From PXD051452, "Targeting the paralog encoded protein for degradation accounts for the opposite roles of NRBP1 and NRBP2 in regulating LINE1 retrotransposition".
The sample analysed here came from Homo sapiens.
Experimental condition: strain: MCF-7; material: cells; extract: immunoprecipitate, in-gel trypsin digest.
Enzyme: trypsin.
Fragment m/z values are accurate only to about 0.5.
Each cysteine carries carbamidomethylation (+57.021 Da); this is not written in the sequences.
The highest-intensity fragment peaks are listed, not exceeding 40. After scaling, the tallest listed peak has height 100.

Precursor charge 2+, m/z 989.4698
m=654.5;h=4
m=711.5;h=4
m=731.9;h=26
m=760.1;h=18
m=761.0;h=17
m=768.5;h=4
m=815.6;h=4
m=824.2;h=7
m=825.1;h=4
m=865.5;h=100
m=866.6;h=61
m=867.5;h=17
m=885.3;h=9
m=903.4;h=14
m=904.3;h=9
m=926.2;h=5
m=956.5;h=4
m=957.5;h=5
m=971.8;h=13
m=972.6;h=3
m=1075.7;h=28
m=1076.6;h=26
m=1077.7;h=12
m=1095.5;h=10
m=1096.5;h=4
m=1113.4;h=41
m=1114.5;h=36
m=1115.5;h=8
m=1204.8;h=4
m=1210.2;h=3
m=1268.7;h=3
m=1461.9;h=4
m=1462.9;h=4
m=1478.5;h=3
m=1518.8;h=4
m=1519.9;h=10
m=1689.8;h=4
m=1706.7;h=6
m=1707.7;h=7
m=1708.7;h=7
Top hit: (ac)-DSSQGPCEPLPGPLTQPR 0.85
Modified residues: acetylation on the N-terminus
Chemical formula: C83H132N24O30S
Monoisotopic mass: 1976.9262 Da
Precursor error: -0.6 ppm
Share of listed intensity explained: 73%
Backbone bonds with an ion: 9 of 17
Protein match: Protein transport protein Sec16A (SEC16A, O15027)
Location: 101-118
Observed mass: 1976.925 Da
Stretches of unproven order: D1-S3, P6-C7, P9-L10, P13-Q16, P17-R18
Peak labels: 711.5 y6+ | 731.9 y13++ | 760.1 y14++ | 768.5 y7+ | 824.2 y15++ | 865.5 y8+ | 866.6 y8+ iso1 | 885.3 b8-H2O+ | 903.4 b8+ | 904.3 b8+ iso1 | 1075.7 y10+ | 1095.5 b10-H2O+ | 1113.4 b10+ | 1114.5 b10+ iso1 | 1204.8 y11+ | 1461.9 y13+ | 1462.9 y13+ iso1 | 1518.8 y14+ | 1689.8 b16-NH3+ | 1706.7 b16+ | 1707.7 b16+ iso1